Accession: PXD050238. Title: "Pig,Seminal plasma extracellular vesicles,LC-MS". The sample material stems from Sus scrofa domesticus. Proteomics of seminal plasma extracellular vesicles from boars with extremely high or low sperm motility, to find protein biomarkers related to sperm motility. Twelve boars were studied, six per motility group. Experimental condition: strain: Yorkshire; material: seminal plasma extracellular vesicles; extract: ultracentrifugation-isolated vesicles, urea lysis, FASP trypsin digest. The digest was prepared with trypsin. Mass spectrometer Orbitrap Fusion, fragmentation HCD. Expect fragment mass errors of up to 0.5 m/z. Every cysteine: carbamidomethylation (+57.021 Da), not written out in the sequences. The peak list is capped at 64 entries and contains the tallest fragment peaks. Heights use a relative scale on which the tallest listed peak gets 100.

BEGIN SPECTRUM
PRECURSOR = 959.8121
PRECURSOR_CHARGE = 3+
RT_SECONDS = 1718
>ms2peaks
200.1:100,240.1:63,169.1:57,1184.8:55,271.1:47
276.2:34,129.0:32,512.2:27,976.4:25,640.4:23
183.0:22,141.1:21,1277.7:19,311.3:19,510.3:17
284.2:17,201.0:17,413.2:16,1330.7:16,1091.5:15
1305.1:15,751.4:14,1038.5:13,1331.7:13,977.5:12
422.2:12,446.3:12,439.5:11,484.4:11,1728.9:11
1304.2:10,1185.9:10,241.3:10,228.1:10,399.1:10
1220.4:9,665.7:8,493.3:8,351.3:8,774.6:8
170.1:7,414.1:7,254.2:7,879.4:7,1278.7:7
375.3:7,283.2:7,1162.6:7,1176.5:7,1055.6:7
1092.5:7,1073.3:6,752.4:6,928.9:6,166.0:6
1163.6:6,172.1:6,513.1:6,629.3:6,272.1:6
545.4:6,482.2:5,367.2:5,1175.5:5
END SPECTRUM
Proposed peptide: AQAPAAPADEVKPAETPAAN[+0.9840]SDQTVAVKE
Match confidence: highly likely, 95%
Could also be: none in contention
Monoisotopic mass: 2876.4040 Da; Bonds covered: 14 of 28; Neutral mass: 2876.414 Da; Order not shown by the fragments: A1-Q2, P4-A5, P7-V11, P13-T16, P17-A18, S21-T24, K28-E29
Identified fragments:
276.2,y2
375.3,y3
446.3,y4
545.4,y5
976.4,y9
1091.5,y10
1162.6,y11
1330.7,y13
665.7,y13 2+
1728.9,y17
928.9,y18 2+
1184.8,y23 2+
1220.4,y24 2+
1304.2,y26 2+
200.1,b2
271.1,b3
510.3,b6
629.3,y6-NH3
183.0,b2-NH3
254.2,b3-NH3
351.3,b4-NH3
422.2,b5-NH3
493.3,b6-NH3
172.1,a2
482.2,a6
977.5,y9 isotope
1092.5,y10 isotope
1163.6,y11 isotope
1331.7,y13 isotope